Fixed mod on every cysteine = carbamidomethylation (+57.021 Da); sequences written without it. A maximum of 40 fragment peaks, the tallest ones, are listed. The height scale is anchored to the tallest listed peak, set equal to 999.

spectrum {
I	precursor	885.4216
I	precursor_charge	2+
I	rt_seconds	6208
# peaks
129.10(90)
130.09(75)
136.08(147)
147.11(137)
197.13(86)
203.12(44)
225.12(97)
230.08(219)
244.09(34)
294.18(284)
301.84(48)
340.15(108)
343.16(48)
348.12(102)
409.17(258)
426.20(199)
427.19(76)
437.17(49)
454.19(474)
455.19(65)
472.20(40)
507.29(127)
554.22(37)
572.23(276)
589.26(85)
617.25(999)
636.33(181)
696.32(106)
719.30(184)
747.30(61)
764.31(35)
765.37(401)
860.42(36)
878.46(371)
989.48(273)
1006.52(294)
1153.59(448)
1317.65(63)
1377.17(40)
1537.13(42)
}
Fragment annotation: 147.11 [y1+] | 294.18 [y2+] | 507.29 [y4+] | 636.33 [y5+] | 765.37 [y6+] | 878.46 [y7+] | 1006.52 [y8+] | 1153.59 [y9+] | 225.12 [b2+] | 340.15 [b3+] | 454.19 [b4+] | 617.25 [b5+] | 129.10 [y1-H2O+] | 130.09 [y1-NH3+] | 989.48 [y8-NH3+] | 437.17 [b4-NH3+] | 747.30 [b6-NH3+] | 197.13 [a2+] | 426.20 [a4+] | 589.26 [a5+] | 230.08 [internal DN] | 244.09 [internal EN] | 343.16 [internal LDN] | 472.20 [internal EENV] | 136.08 [Imm-Y]
Interpretation: [-17.0265]-QLDNYFQLEENVFK, probability 0.99
Error: -1.2 ppm
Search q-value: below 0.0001
Protein: SLY1 protein (SMACR_07829, A0A8S8ZNL5)
Location: 416-429
Precursor neutral mass: 1768.829 Da

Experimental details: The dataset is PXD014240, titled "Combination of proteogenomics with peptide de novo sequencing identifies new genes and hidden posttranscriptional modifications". The biological material was derived from Sordaria macrospora. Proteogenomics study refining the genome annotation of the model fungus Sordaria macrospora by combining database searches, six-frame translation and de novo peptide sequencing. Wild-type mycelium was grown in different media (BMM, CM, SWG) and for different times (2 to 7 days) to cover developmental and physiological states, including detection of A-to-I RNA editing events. Sample conditions: strain: R19027 (wild type); genotype: wild type; genome: PRJNA391581; material: mycelium; time: 7 days; medium: BMM liquid medium; method: trypsin digestion, pH 8. The peptides result from digestion with trypsin.